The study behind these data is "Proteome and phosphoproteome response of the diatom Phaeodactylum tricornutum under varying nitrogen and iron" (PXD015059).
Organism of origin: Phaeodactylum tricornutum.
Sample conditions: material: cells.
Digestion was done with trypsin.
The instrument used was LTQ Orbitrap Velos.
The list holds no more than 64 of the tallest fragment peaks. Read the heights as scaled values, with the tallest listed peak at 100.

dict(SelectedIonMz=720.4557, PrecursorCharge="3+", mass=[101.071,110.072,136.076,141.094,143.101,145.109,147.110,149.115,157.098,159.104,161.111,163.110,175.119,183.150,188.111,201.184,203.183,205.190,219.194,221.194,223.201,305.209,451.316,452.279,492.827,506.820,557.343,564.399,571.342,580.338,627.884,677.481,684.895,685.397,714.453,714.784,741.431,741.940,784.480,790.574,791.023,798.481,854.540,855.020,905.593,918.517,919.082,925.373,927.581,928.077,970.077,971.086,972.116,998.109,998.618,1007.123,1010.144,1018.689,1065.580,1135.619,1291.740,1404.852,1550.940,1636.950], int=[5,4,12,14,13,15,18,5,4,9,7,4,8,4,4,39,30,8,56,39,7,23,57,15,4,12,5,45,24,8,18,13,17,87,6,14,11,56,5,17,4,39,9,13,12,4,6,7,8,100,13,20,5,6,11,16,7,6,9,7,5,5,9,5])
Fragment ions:
- y1, 451.32
- y2, 564.40
- y3, 677.48
- y4, 790.57
- y5, 905.59
- y9++, 854.54
- b1, 452.28
- b2, 580.34
- b3++, 506.82
- b4++, 571.34
- b5++, 627.88
- b6++, 685.40
- b7++, 741.94
- b8++, 798.48
- b9++, 855.02
- prec-H2O+++, 714.45
- prec-NH3+++, 714.78
- imm. Q, 101.07
- intact tag, 305.21
Rank 1: [iTRAQ8plex]-FQK[iTRAQ8plex]ELDLILK[iTRAQ8plex] (firm)
Calculated monoisotopic mass: 2158.3494 Da
Explained intensity: 44%
Bond coverage: 9 of 9
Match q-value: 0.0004
Observed mass: 2158.345 Da